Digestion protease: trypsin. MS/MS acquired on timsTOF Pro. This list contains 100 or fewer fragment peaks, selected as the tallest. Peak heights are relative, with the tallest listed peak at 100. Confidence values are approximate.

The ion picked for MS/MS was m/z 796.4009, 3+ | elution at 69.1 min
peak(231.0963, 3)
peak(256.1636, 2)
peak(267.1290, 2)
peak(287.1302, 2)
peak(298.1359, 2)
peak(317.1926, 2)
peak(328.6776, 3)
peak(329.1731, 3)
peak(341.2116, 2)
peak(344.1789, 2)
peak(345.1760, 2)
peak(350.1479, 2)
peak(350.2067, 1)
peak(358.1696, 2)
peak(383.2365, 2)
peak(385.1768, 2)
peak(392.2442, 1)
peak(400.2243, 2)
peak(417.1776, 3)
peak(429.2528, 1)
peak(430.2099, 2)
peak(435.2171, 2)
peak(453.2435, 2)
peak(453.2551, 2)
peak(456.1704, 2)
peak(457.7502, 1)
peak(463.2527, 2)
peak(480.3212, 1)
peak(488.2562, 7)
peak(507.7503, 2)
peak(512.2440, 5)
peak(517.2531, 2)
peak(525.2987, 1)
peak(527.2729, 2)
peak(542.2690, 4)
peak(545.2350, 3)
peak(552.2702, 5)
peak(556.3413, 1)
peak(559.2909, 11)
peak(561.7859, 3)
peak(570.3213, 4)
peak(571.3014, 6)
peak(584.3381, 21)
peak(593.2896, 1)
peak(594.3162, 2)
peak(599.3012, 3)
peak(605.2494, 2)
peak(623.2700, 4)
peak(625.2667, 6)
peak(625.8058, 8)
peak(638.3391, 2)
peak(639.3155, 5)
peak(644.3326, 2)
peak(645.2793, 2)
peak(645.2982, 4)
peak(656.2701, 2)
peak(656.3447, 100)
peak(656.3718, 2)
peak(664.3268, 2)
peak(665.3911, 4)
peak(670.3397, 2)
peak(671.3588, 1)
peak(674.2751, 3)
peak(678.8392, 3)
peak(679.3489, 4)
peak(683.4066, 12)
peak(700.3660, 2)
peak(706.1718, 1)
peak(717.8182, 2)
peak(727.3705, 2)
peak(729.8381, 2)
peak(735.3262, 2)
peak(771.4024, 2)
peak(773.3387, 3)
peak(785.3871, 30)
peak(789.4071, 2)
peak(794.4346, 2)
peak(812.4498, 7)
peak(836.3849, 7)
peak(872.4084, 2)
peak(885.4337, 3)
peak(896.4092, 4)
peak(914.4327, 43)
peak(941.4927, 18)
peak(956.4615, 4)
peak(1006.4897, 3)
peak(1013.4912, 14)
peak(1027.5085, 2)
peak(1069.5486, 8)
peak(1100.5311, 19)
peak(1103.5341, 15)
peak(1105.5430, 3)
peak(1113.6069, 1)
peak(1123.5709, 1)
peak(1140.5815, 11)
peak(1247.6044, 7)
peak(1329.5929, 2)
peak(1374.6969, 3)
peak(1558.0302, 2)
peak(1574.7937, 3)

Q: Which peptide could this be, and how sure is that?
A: AIASQIVEEQAFSVEEPAGNAAR
Match confidence: 99%

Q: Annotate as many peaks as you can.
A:
  317.1926 y_3
  488.2562 y_5
  559.2909 y_6
  656.3447 y_7
  328.6776 y_7++
  785.3871 y_8
  914.4327 y_9
  1013.4912 y_10
  1100.5311 y_11
  1247.6044 y_12
  256.1636 b_3
  584.3381 b_6
  683.4066 b_7
  812.4498 b_8
  941.4927 b_9
  1069.5486 b_10
  1140.5815 b_11
  1374.6969 b_13
  542.2690 y_6-NH3
  639.3155 y_7-NH3
  453.2435 b_5-H2O
  665.3911 b_7-H2O
  794.4346 b_8-H2O
  1123.5709 b_11-NH3
  556.3413 a_6
Probably co-isolated: LTEFPGITLEDC[+57.0215]AK (2+), giving b_3 344.1789, y_7 836.3849, y_9 1006.4897, y_10 1103.5341